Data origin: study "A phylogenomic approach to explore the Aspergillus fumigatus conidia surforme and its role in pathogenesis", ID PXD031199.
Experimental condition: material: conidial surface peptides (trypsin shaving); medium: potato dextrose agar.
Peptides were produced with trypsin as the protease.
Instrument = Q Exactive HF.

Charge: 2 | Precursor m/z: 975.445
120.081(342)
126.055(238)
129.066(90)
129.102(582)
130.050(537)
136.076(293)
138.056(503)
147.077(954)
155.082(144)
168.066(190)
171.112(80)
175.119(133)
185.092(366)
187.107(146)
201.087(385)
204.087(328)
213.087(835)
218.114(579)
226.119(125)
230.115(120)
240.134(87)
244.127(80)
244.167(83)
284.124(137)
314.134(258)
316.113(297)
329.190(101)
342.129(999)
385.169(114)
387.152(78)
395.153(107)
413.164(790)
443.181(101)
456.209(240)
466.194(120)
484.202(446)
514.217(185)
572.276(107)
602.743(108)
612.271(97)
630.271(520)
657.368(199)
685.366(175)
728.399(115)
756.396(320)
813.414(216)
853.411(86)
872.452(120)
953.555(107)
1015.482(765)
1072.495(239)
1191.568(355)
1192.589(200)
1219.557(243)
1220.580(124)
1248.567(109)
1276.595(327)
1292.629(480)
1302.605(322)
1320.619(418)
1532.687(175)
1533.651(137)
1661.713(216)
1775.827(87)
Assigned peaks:
mz,ion
147.077,y1 +Q
218.114,y2 +A
630.271,y6
329.190,b3 +TAR
572.276,b5 +EN
685.366,b6 +L
756.396,b7 +A
813.414,b8 +G
1015.482,b10 +SD
1072.495,b11 +G
1219.557,b12 +F
1320.619,b13 +T
1532.687,b15 +PD
1661.713,b16 +E
129.066,y1-H2O
130.050,y1-NH3
201.087,y2-NH3
612.271,y6-H2O
155.082,b2-H2O
1302.605,b13-H2O
657.368,a6
728.399,a7
1191.568,a12
314.134,int TPD
316.113,int DEA
342.129,int PDE
387.152,int DEAA
413.164,int PDEA
484.202,int PDEAA
120.081,imm. F
ID: TARENLAGSDGFTPDEAAQ
Chance of being right: 99%
Molecular formula: C80H124N24O33
Monoisotopic mass: 1948.8763 Da
Matched intensity: 60%
Bond coverage: 13 of 18
Cleavage: one end was not made by the enzyme
Order taken from the database: T1-R3, E4-N5, S9-D10, P14-D15